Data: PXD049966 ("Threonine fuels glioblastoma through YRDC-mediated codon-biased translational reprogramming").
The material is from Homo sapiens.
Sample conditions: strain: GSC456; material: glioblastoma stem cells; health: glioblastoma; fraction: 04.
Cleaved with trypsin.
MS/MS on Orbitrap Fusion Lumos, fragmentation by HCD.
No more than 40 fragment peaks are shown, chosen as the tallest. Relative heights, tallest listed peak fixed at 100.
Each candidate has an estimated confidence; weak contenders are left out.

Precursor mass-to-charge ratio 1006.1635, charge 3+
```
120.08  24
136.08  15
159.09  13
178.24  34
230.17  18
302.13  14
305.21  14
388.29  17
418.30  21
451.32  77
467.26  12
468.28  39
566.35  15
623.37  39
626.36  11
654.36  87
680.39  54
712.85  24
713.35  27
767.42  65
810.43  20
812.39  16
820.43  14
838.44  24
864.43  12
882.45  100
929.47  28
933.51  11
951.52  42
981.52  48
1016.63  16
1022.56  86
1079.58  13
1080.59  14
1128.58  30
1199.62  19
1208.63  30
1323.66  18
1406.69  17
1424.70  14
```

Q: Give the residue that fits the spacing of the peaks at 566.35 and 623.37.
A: The separation is 57.02, consistent with glycine (G) at residue mass 57.02.

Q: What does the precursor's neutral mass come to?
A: Taking the proton mass 1.00728 off the m/z and then multiplying by 3 gives 3015.469 Da.

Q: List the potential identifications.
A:
#1 (tmtpro)-YWPSLAGEDTYTEAFVDSGGDK(tmtpro) (0.99)

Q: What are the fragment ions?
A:
882.45  y6
654.36  b2
1022.56  b6
451.32  y1
767.42  y5
680.39  y4
981.52  y7
951.52  b5
468.28  b1
623.37  y3
1128.58  y8
1208.63  b8
120.08  immonium F
838.44  b4
1199.62  y9
1323.66  b9
1406.69  b10-H2O
566.35  y2
136.08  immonium Y
302.13  internal TEA
305.21  cleaved tag
820.43  b4-H2O
1424.70  b10
1080.59  b7+i
1079.58  b7
159.09  immonium W
864.43  y6-H2O
626.36  a2
933.51  b5-H2O

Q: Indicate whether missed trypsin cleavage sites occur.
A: Missed sites: 0.

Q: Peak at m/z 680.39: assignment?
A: The m/z 680.39 peak is y4, meaning the last 4 residues (GGDK), charge 1+.

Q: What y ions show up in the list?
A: y1, y2, y3, y4, y5, y6, y7, y8 and y9.